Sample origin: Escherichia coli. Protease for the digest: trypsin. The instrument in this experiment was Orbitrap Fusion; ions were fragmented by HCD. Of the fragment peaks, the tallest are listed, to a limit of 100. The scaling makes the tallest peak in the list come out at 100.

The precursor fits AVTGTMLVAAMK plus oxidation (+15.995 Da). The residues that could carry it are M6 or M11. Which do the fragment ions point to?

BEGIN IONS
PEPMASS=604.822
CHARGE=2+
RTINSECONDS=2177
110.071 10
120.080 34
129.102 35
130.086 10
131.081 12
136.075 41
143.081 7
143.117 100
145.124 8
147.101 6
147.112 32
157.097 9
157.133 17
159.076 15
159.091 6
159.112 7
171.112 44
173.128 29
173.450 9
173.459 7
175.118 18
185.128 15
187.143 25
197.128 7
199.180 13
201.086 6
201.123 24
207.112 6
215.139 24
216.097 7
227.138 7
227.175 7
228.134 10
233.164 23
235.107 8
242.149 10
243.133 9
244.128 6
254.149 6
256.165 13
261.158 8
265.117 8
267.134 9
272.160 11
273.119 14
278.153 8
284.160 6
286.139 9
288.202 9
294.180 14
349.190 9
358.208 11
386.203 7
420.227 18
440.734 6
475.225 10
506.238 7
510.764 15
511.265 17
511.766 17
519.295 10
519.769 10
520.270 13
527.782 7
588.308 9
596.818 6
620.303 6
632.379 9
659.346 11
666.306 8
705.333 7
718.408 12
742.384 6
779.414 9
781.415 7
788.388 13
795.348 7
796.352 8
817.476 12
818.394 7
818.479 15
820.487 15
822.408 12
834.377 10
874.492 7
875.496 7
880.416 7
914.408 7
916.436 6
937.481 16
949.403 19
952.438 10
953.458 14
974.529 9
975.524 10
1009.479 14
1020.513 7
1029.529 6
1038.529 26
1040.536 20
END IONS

Site assignment: M6 (AVTGTM[Oxidation]LVAAMK). Looking at y4 at 420.227, y5 at 519.295 and y6 at 632.379, the match is with M6, not with M11.

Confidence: secure
Peaks accounted for:
147.112 y1
278.153 y2
349.190 y3
420.227 y4
519.295 y5
632.379 y6
779.414 y7
440.734 y8(2+)
937.481 y9
1038.529 y10
519.769 y10(2+)
171.112 b2
272.160 b3
129.102 y1-H2O
130.086 y1-NH3
974.529 y10-CH4SO
1020.513 y10-H2O
510.764 y10-H2O(2+)
254.149 b3-H2O
143.117 a2
242.149 int. VAA
511.265 y10-H2O(2+) M+1
511.766 y10-H2O(2+) M+2
975.524 y10-CH4SO M+1